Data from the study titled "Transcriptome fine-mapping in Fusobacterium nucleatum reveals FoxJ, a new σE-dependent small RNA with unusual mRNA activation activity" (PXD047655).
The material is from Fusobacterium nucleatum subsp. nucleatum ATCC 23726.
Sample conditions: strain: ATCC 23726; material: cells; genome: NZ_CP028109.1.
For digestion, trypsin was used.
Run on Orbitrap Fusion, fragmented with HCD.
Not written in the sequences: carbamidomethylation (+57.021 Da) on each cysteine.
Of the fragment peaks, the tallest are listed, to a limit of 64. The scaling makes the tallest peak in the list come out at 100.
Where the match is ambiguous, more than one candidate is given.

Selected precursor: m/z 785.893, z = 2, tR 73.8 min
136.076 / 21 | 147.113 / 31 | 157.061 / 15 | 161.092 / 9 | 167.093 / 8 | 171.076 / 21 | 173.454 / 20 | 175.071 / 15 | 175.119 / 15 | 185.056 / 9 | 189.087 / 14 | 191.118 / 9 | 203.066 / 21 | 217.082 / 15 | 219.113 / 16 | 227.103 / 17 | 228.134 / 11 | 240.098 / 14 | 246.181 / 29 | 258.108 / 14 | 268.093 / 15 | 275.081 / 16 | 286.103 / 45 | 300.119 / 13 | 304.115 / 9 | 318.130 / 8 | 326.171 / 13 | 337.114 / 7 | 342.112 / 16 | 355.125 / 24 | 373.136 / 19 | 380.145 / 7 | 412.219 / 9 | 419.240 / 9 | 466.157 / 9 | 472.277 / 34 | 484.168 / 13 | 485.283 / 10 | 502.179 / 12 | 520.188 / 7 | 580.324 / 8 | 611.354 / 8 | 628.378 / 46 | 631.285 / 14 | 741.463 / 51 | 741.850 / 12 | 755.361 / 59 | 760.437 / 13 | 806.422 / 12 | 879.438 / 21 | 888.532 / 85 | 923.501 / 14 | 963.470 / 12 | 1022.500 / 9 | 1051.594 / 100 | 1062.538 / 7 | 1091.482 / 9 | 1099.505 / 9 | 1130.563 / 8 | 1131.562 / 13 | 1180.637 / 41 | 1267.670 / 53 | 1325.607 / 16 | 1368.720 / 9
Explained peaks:
* 147.113 = y1
* 246.181 = y2
* 472.277 = y4
* 628.378 = y5
* 741.463 = y6
* 888.532 = y7
* 1051.594 = y8
* 1180.637 = y9
* 1267.670 = y10
* 1368.720 = y11
* 203.066 = b2
* 304.115 = b3
* 520.188 = b5
* 1099.505 = b9
* 1325.607 = b11
* 611.354 = y5-NH3
* 185.056 = b2-H2O
* 286.103 = b3-H2O
* 373.136 = b4-H2O
* 502.179 = b5-H2O
* 175.071 = a2
* 161.092 = int. ST-CO
* 171.076 = int. ST-H2O
* 189.087 = int. ST
* 217.082 = int. SE
* 227.103 = int. PE
* 300.119 = int. TSE-H2O
* 318.130 = int. TSE
* 326.171 = int. PEV
* 380.145 = int. SEY
* 580.324 = int. YFIR
* 136.076 = immonium Y
Call: N(+0.98)STSEYFIRPEVK (70%); or N(+0.98)STSEYFLRPEVK (25%)
The I/L forms fit the peaks equally well.